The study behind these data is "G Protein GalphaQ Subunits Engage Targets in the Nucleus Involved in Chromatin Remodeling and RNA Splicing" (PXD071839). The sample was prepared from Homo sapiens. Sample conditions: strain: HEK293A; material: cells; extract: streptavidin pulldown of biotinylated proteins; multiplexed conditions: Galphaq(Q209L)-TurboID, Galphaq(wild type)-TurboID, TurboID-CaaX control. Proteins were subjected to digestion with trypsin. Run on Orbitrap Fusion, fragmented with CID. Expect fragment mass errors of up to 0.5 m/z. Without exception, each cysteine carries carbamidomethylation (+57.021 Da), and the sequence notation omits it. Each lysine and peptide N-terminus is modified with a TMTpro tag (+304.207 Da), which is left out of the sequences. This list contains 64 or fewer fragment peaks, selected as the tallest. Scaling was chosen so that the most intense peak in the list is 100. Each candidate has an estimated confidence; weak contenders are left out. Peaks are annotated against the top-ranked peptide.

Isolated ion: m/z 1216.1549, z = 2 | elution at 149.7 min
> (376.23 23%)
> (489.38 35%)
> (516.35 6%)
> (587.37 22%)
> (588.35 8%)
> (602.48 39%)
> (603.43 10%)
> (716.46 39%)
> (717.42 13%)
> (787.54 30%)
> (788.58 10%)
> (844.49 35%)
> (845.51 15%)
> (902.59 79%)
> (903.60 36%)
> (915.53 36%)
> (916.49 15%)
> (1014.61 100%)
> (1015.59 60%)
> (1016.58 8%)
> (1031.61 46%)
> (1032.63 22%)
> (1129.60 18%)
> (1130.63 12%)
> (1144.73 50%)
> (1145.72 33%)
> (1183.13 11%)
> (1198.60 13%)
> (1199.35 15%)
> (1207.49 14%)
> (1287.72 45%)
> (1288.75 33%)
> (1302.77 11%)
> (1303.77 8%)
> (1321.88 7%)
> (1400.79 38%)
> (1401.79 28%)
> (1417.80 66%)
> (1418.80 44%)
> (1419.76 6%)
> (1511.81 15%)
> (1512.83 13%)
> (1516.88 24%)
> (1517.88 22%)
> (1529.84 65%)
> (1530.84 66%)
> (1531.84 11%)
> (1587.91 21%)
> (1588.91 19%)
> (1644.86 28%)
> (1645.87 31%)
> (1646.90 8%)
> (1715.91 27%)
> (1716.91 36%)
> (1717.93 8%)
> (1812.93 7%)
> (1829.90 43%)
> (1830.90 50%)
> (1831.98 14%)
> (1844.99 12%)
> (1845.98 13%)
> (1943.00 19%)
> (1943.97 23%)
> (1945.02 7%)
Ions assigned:
y4: 516.35
y5: 587.37
y8: 844.49
y9: 915.53
y10: 1014.61
y11: 1129.60
y13: 1287.72
y14: 1400.79
y15: 1529.84
y16: 1644.86
y17: 1715.91
y18: 1829.90
y19: 1943.00
b1: 376.23
b2: 489.38
b3: 602.48
b6: 902.59
b7: 1031.61
b8: 1144.73
b10: 1302.77
b11: 1417.80
b12: 1516.88
b13: 1587.91
b16: 1844.99
y15-H2O: 1511.81
y18-NH3: 1812.93
y6 or b4: 716.46
b5 or y7: 787.54
b9-NH3 or y12-H2O: 1198.60
precursor-H2O(2+): 1207.49
y5+i: 588.35
b3+i: 603.43
y8+i: 845.51
b6+i: 903.60
y9+i: 916.49
y10+i: 1015.59
b7+i: 1032.63
y11+i: 1130.63
b8+i: 1145.72
y13+i: 1288.75
b10+i: 1303.77
y14+i: 1401.79
b11+i: 1418.80
b12+i: 1517.88
y15+i: 1530.84
b13+i: 1588.91
y16+i: 1645.87
y17+i: 1716.91
y18+i: 1830.90
b16+i: 1845.98
y19+i: 1943.97
Putative peptide: ALINADELASDVAGAEALLDR
Probability: 99%
Elemental formula: C98[13C]7H176N26[15N]2O37
Precursor mass error: +1.1 ppm
Intensity explained: 92%
Bonds covered: 14 of 20
Organism: Homo sapiens
Observed mass: 2430.295 Da
Order not shown by the fragments: A9-S10, G14-E16, L18-R21